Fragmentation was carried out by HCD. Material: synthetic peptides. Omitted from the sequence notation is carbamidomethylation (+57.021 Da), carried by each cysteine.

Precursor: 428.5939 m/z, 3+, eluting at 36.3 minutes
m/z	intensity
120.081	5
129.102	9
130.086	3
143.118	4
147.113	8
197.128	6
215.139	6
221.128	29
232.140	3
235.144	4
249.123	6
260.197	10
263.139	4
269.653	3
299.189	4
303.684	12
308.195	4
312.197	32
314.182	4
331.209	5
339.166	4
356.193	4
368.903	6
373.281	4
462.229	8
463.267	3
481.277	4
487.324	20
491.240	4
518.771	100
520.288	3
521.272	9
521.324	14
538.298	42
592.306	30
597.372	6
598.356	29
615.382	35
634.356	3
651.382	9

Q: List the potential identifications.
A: EIKQGIQNLLK
Confidence: near certain

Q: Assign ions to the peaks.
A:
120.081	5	?
129.102	9	y1-H2O
130.086	3	y1-NH3
143.118	4	?
147.113	8	y1
197.128	6	?
215.139	6	a2
221.128	29	?
232.140	3	?
235.144	4	?
249.123	6	?
260.197	10	y2
263.139	4	?
269.653	3	b5-H2O++
299.189	4	?
303.684	12	?
308.195	4	y5++
312.197	32	?
314.182	4	internal-KQG
331.209	5	?
339.166	4	?
356.193	4	internal-IQN
368.903	6	?
373.281	4	y3
462.229	8	?
463.267	3	?
481.277	4	b4-H2O
487.324	20	y4
491.240	4	?
518.771	100	?
520.288	3	?
521.272	9	?
521.324	14	y9++
538.298	42	b5-H2O
592.306	30	?
597.372	6	?
598.356	29	y5-NH3
615.382	35	y5
634.356	3	?
651.382	9	b6-H2O